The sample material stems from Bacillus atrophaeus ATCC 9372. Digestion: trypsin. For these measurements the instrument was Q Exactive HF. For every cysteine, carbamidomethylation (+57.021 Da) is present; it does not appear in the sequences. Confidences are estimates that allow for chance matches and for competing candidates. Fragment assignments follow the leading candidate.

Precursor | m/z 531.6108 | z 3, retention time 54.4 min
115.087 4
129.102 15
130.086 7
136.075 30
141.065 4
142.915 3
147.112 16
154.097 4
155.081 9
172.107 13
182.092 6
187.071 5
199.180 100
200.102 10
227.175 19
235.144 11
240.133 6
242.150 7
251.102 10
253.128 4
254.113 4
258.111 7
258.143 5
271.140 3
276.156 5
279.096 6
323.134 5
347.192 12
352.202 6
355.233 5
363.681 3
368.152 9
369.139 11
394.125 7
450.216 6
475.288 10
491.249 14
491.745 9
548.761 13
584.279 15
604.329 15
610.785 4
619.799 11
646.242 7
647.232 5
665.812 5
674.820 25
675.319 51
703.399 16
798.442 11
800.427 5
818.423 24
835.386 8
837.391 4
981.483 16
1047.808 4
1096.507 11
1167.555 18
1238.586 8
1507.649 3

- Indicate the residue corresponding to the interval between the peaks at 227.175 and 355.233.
  For a gap of 128.058, the match is glutamine (Q), with residue mass 128.059.

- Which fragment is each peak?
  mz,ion
147.112,y1
276.156,y2
347.192,y3
475.288,y4
604.329,y5
703.399,y6
352.202,y6++
818.423,y7
981.483,y8
491.249,y8++
1096.507,y9
548.761,y9++
1167.555,y10
584.279,y10++
1238.586,y11
619.799,y11++
227.175,b2
355.233,b3
129.102,y1-H2O
130.086,y1-NH3
258.143,y2-H2O
674.820,y12-H2O++
675.319,y12-NH3++
199.180,a2
172.107,QA-CO internal
187.071,AD internal
200.102,QA internal
242.150,IQ internal
251.102,DY-CO internal
271.140,QAA internal
279.096,DY internal
394.125,DYD internal
136.075,Y immonium

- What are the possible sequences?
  {"LIQAADYDVEKAEK": 0.99}

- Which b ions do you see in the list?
  b2 and b3.